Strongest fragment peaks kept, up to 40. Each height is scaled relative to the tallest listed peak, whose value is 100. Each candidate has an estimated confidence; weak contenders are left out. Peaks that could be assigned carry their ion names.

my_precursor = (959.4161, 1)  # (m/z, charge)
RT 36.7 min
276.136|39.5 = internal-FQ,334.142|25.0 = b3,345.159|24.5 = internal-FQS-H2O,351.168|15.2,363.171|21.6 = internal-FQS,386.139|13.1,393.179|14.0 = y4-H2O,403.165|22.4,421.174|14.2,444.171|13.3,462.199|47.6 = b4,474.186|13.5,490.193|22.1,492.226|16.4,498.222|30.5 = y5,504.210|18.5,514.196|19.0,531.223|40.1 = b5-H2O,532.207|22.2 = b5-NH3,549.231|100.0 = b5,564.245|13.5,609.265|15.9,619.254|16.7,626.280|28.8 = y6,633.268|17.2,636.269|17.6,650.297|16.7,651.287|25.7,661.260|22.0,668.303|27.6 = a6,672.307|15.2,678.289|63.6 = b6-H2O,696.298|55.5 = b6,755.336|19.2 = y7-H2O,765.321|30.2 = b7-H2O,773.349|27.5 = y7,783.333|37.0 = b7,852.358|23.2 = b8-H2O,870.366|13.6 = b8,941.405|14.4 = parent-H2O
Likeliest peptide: GEFQSFSSA (confidence 0.99)
PTMs: none | Monoisotopic mass: 958.4032 Da | Precursor mass error: +5.8 ppm | Intensity explained: 68% | Cleavages seen: 7 of 8 | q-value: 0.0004 | From protein: Complement component C7 (C7, P10643)

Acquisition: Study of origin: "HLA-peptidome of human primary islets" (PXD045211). The material is from Homo sapiens. The sample: material: pancreatic islets; clinical group: non-diabetic donor; treatment: none (untreated); extract: HLA class I-bound peptides (W6/32 immunoprecipitation). Protease treatment was omitted before the peptides were measured. Spectra from timsTOF SCP.